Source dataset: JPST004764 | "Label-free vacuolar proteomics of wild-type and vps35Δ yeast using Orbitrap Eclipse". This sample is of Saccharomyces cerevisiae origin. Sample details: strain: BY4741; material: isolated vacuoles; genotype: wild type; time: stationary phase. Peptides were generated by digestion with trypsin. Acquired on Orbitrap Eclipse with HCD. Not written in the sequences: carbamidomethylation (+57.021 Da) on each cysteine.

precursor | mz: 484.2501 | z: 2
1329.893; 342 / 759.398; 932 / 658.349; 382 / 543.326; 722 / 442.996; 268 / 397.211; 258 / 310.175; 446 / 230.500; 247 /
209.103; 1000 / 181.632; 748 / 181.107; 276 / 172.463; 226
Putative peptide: AHTDSPALR
Est. probability: 0.90
Molecular formula: C40H66N14O14
Matched intensity: 57%
Source protein: Aspartyl aminopeptidase 4 (APE4, P38821)
Position in protein: 96-104
Neutral mass: 966.486 Da
Cleavage: one end was not made by the enzyme
Residues whose order the peaks leave open: A1-H2, S5-R9
Interpreted peaks: 181.107 -> a(2); 209.103 -> b(2); 543.326 -> y(5); 658.349 -> y(6); 759.398 -> y(7)